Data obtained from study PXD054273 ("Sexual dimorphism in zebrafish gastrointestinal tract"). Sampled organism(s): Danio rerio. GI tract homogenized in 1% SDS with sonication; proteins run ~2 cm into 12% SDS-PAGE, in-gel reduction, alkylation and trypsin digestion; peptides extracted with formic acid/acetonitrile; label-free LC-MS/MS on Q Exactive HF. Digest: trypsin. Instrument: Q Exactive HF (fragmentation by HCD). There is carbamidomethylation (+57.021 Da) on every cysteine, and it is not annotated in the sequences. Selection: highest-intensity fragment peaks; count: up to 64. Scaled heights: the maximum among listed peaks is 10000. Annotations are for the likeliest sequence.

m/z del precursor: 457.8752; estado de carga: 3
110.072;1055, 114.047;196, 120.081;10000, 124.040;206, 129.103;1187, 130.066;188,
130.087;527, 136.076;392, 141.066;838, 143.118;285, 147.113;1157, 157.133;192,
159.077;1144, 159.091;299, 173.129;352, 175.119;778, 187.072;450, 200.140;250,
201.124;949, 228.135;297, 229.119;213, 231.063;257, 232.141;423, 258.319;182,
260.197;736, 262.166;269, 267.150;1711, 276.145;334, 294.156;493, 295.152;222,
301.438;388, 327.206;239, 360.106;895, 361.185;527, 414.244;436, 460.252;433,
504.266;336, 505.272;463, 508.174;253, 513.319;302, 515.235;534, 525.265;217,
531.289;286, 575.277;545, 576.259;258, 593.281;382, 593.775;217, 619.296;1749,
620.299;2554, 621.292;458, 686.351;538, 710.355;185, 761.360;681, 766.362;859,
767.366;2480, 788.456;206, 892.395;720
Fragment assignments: y1 at 175.119; y2 at 232.141; y3 at 361.185; y4 at 460.252; y5 at 575.277; y6 at 761.360; y7 at 892.395; y8++ at 515.235; y10++ at 593.281; b2 at 187.072; a2 at 159.077; imm. H at 110.072; imm. W at 159.091
Ranked matches:
1. GEGVHMWDVEGR (99%)
PTMs: none; Calculated monoisotopic mass: 1370.6037 Da; Error: +0.0 ppm; Intensity explained: 19%; Cleavages seen: 9 of 11; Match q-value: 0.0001; Protein match: Ornithine aminotransferase, mitochondrial isoform X1 (oat, A0AC58GW67); Organism: Danio rerio; Measured neutral mass: 1370.604 Da; Residues the ladder does not order: G1-E2, G3-V4